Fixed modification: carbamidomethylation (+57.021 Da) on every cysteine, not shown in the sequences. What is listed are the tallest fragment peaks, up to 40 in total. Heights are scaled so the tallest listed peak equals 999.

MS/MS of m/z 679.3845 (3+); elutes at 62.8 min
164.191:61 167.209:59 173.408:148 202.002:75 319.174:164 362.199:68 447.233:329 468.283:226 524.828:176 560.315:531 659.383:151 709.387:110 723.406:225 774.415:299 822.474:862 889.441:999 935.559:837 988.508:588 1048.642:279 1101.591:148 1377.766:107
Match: LPVEQGVVILVDDVIQSGR
Confidence: 0.99
Mods: none
Precursor error: +0.2 ppm
Share of listed intensity explained: 86%
Backbone bonds with an ion: 10 of 18
Organism: Ferrimicrobium acidiphilum
Observed mass: 2035.132 Da
Assignments: 889.441 y8, 822.474 b8, 935.559 b9, 988.508 y9, 560.315 y5, 447.233 y4, 774.415 y7, 1048.642 b10, 723.406 b7, 319.174 y3, 659.383 y6, 1101.591 y10, 1377.766 b13

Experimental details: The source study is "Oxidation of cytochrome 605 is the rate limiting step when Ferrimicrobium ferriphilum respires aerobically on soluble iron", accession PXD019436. Sample species: Ferrimicrobium acidiphilum DSM 19497. Sample conditions: strain: DSM 19497; material: cells. Proteins were proteolysed with trypsin. Instrument: Orbitrap Fusion; fragmentation: HCD.